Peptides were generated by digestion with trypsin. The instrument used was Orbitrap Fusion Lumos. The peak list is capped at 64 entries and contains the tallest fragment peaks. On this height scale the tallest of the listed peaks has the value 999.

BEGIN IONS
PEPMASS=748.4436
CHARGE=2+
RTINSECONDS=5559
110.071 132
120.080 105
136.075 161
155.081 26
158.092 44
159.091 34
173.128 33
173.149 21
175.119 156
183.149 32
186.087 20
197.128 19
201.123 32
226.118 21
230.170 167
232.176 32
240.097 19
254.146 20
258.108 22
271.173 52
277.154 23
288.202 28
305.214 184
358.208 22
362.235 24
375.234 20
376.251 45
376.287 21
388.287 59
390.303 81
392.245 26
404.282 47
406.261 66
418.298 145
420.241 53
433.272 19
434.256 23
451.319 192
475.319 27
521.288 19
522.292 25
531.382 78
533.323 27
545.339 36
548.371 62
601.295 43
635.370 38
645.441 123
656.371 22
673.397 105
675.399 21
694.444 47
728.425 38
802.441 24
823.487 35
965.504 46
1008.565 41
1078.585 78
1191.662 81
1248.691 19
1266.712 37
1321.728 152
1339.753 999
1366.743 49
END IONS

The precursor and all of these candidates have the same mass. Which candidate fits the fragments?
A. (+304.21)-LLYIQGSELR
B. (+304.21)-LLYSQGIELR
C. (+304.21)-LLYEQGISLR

(+304.21)-LLYEQGISLR, candidate C. The counts of b and y ions that match are 8 for A, 9 for B and 13 for C.

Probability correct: 0.99
Fragment assignments: {"175.119": "y1", "288.202": "y2", "375.234": "y3", "545.339": "y5", "673.397": "y6", "802.441": "y7", "965.504": "y8", "1078.585": "y9", "418.298": "b1", "531.382": "b2", "694.444": "b3", "823.487": "b4", "1008.565": "b6", "158.092": "y1-NH3", "271.173": "y2-NH3", "358.208": "y3-NH3", "656.371": "y6-NH3", "1191.662": "b8-NH3", "390.303": "a1", "136.075": "imm. Y", "305.214": "cleaved tag"}